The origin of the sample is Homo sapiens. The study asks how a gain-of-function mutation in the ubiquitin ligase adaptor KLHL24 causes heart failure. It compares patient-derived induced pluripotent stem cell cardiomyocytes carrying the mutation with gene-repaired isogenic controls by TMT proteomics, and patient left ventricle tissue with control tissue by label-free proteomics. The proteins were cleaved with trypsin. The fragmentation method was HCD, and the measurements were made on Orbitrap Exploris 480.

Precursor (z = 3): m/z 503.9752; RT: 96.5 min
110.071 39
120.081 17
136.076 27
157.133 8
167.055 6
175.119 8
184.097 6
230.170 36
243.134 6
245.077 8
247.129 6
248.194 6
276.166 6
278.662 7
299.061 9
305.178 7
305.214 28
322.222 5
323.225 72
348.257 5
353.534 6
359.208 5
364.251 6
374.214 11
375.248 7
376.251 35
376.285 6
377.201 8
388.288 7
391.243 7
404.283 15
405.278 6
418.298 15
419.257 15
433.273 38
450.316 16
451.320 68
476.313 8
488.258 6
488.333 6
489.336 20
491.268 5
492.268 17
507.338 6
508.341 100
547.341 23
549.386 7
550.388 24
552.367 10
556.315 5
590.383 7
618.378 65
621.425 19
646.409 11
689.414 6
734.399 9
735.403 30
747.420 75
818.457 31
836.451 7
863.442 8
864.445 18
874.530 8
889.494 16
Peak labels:
y1 451.320
y2 508.341
y3 621.425
b1 376.251
b3 618.378
b4 747.420
b5 818.457
b6 889.494
y6-H2O 874.530
a1 348.257
a3 590.383
cleaved tag 305.214
Best match: (tmtpro)-AELEAALGK(tmtpro)
Confidence in the match: highly likely
Modified residues: a TMTpro tag on the N-terminus and a TMTpro tag on K9; Monoisotopic mass: 1508.9059 Da; Bond coverage: 7 of 8; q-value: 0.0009; Observed mass: 1508.904 Da; Residues the ladder does not order: E2-L3